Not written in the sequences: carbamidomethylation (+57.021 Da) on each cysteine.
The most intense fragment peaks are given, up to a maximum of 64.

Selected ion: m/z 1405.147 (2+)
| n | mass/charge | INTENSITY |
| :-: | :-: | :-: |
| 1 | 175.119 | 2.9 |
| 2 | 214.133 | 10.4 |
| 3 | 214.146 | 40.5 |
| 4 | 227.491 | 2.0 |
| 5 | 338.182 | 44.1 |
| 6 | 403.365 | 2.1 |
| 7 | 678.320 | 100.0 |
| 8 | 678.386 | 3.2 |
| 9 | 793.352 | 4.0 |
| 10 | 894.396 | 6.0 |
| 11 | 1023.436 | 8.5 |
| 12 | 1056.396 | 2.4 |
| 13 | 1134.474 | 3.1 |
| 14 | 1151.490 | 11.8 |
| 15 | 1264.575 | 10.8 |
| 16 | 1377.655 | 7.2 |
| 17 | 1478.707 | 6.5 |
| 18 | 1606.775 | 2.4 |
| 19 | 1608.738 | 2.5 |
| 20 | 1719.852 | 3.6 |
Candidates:
#1 GNLGM[Oxidation]NCQQALQTLIQETDPGADYR: 0.99
Modified residues: oxidation on M5
Intensity explained: 77%
Bond coverage: 12 of 24
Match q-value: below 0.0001
Protein match: Golgi apparatus protein 1 (GLG1, Q92896)
Taxon: Homo sapiens
What each peak is: 175.119 -> y1 | 338.182 -> y2 | 678.320 -> y6 | 793.352 -> y7 | 894.396 -> y8 | 1023.436 -> y9 | 1134.474 -> y10-NH3 | 1151.490 -> y10 | 1264.575 -> y11 | 1377.655 -> y12 | 1478.707 -> y13 | 1606.775 -> y14 | 1719.852 -> y15

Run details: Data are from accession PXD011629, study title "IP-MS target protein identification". Conditions of this sample: material: SDS-PAGE gel band of immunoprecipitate; treatment: immunoprecipitation with monoclonal antibody; extract: antibody pull-down, in-gel digest. Digestion was done with trypsin. The method of fragmentation was HCD.